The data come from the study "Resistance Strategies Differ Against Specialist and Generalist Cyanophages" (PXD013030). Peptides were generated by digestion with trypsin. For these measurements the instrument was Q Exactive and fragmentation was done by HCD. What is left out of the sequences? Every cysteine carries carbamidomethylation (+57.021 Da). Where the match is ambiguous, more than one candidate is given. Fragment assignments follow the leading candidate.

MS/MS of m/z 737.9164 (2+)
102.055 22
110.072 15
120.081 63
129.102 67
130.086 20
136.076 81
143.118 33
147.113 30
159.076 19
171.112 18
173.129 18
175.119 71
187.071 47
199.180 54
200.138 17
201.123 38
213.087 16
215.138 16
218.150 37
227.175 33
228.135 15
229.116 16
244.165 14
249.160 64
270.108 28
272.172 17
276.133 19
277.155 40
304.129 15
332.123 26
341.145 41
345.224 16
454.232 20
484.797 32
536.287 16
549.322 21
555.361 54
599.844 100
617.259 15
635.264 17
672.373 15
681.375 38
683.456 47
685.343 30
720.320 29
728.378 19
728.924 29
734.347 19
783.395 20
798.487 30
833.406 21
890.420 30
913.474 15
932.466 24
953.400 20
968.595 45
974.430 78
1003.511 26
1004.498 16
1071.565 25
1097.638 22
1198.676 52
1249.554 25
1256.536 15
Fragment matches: 175.119: y1 +R, 345.224: y3 +GL, 555.361: y5 +PI, 683.456: y6 +K, 798.487: y7 +D, 968.595: y9 +GL, 484.797: y9^2+, 1097.638: y10 +E, 549.322: y10^2+, 1198.676: y11 +T, 599.844: y11^2+, 681.375: y12^2+ +Y, 277.155: b2 +LY, 672.373: y12-H2O^2+, 249.160: a2, 102.055: immonium E, 136.076: immonium Y
Candidate: LYTEGLDKPIGLR
Posterior probability: 99%
Calculated monoisotopic mass: 1473.8191 Da; Mass error: -0.6 ppm; Explained intensity: 38%; Bonds covered: 9 of 12; Precursor neutral mass: 1473.818 Da; Stretches of unproven order: G5-L6, P9-I10, G11-L12